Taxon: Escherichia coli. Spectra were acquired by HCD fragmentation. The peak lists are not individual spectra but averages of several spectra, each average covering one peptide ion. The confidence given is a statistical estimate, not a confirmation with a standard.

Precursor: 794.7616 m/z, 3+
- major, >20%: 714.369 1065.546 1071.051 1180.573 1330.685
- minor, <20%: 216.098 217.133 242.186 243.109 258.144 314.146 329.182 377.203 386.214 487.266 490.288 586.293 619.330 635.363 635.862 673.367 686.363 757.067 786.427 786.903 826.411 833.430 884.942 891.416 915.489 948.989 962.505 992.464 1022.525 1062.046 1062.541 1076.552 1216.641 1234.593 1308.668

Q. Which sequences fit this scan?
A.
- IKPFKNQAFKN(+0.98)GEFIEITEK	almost certain

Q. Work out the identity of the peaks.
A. y3 at 377.203 | y4 at 490.288 | y5 at 619.330 | y9 at 1065.546 | y10 at 1180.573 | y11 at 1308.668 | y15(2+) at 884.942 | y16(2+) at 948.989 | y17(2+) at 1022.525 | y18(2+) at 1071.051 | y18(3+) at 714.369 | y19(3+) at 757.067 | b2 at 242.186 | y2-H2O at 258.144 | y18-H2O(2+) at 1062.046 | y18-NH3(2+) at 1062.541 | internal NQ at 243.109 | internal NQA at 314.146 | internal PFKN at 487.266 | internal PFKNQA at 686.363